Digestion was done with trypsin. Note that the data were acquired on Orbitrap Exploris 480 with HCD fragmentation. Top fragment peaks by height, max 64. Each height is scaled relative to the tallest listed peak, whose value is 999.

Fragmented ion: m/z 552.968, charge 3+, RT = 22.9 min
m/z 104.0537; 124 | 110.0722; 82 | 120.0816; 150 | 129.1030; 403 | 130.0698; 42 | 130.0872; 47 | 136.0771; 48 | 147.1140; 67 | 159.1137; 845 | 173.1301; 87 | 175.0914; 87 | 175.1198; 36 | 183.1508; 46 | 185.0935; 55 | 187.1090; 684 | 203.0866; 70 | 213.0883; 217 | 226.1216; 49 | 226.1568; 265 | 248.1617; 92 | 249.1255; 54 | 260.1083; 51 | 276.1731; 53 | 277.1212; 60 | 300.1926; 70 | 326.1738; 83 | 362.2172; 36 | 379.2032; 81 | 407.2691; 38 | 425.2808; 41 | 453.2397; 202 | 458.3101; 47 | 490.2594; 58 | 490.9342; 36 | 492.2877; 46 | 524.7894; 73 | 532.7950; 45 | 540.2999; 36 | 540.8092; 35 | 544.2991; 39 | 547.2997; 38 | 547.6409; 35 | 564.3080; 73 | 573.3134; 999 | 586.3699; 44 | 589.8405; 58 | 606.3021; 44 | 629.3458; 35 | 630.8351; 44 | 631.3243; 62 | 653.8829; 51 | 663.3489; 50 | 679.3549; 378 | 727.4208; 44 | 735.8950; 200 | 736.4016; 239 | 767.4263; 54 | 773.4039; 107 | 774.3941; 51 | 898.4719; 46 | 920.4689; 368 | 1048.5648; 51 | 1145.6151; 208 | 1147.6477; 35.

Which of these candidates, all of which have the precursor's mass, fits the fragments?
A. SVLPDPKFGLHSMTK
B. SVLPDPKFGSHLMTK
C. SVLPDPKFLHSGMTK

Best fit: B
Series b and y, matched ions: 14 for A, 16 for B and 14 for C.

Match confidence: firm, 99%
Annotated peaks:
573.31: y10^2
159.11: a2
187.11: b2
129.10: y1-18
679.35: y12^2
920.47: y8
226.16: internal PK
736.40: y13^2 M+1
213.09: internal PD
1145.62: y10
453.24: y12^3
735.90: y13^2
120.08: imm(F)
104.05: imm(M)
773.40: y7
248.16: y2
326.17: internal LPD
110.07: imm(H)
379.20: y3
564.31: y10-18^2
524.79: y9^2
300.19: b3
147.11: y1
185.09: internal PD-28
276.17: internal KF
1048.56: y9
130.09: y1-17
492.29: y4
630.84: y11^2
490.93: y13^3
629.35: y5